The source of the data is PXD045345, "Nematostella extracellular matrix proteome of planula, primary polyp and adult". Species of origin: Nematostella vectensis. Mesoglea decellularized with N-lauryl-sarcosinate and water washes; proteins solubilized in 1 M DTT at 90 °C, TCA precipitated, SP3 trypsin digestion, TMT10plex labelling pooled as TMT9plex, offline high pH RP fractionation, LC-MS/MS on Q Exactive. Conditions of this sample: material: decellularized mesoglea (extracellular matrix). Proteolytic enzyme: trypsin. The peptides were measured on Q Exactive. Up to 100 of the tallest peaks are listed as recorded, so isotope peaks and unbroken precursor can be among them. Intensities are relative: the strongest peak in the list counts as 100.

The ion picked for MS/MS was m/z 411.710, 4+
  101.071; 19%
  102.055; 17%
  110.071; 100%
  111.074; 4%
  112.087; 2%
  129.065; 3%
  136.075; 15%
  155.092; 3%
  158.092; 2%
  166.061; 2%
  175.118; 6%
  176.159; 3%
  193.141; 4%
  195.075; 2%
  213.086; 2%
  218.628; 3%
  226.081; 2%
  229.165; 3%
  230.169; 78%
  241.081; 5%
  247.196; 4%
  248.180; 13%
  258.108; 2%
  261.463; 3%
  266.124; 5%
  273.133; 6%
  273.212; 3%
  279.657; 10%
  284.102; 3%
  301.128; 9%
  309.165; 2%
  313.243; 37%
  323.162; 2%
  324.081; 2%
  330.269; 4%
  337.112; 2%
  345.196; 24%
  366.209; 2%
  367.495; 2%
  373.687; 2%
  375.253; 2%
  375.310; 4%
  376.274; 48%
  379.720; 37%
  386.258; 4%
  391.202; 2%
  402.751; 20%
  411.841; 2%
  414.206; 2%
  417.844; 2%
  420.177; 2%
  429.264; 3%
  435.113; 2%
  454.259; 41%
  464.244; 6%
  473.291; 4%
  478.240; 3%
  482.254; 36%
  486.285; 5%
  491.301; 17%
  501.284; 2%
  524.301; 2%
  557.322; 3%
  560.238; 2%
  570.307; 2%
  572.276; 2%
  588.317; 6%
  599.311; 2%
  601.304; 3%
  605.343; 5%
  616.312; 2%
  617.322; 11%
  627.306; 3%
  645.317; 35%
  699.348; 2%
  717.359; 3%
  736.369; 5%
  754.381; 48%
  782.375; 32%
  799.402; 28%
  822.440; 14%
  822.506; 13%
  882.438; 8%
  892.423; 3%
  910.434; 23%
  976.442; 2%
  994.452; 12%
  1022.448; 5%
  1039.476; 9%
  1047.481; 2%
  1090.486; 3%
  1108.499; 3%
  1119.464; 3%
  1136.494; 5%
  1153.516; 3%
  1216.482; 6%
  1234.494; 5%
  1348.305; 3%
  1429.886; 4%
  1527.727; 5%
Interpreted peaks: 376.27 -> y1+; 491.30 -> y2+; 605.34 -> y3+; 345.20 -> b1+; 482.25 -> b2+; 645.32 -> b3+; 323.16 -> b3++; 782.38 -> b4+; 261.46 -> b4+++; 910.43 -> b5+; 1039.48 -> b6+; 1153.52 -> b7+; 473.29 -> y2-H2O+; 588.32 -> y3-NH3+; 717.36 -> y4-NH3+; 464.24 -> b2-H2O+; 627.31 -> b3-H2O+; 892.42 -> b5-H2O+; 1022.45 -> b6-NH3+; 1136.49 -> b7-NH3+; 454.26 -> a2+; 617.32 -> a3+; 754.38 -> a4+; 882.44 -> a5+; 258.11 -> internal QE; 266.12 -> internal HQ; 273.13 -> internal HY-CO; 301.13 -> internal HY; 101.07 -> imm(Q); 102.06 -> imm(E); 110.07 -> imm(H); 136.08 -> imm(Y); 230.17 -> whole tag; 111.07 -> imm(H) isotope
Rank 1: [+229.1629]-DHYHQENDK[+229.1629]
Confidence: 99%
Mods: a TMT 6/10/11-plex tag on the N-terminus and a TMT 6/10/11-plex tag on K9
Chemical formula: C65[13C]8H108N18[15N]2O23
Calculated monoisotopic mass: 1642.8105 Da
Bonds covered: 8 of 8
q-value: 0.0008
Source protein: UspA domain-containing protein (NEMVEDRAFT_v1g205274, A7S1B3)
Location: 30-38
Species: Nematostella vectensis
Stretches of unproven order: none